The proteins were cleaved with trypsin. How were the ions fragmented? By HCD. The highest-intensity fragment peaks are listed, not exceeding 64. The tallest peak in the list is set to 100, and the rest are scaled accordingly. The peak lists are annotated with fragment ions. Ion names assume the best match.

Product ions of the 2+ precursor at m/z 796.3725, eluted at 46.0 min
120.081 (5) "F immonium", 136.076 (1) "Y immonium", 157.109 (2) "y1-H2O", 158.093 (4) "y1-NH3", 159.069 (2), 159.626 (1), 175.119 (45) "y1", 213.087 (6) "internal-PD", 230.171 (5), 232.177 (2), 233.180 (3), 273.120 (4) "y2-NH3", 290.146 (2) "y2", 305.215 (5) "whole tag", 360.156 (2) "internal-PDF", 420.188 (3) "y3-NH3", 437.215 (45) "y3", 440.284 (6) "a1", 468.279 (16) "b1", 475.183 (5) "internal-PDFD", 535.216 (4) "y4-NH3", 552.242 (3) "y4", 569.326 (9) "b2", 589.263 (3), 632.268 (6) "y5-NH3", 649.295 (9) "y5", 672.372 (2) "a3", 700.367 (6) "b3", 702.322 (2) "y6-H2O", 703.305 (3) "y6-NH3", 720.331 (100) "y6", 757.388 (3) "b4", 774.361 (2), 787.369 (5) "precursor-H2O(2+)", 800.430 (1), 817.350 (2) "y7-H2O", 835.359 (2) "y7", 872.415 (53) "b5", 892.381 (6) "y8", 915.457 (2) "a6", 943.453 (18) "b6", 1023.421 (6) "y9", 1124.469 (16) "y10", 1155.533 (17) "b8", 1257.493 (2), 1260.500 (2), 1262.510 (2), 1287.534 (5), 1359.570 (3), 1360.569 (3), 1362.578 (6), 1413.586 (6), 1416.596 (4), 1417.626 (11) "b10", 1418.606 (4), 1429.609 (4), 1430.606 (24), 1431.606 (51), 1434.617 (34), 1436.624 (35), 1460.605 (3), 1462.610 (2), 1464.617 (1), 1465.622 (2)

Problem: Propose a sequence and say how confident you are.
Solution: [TMTpro]-YTMGDAPDFDR
Match confidence: 99%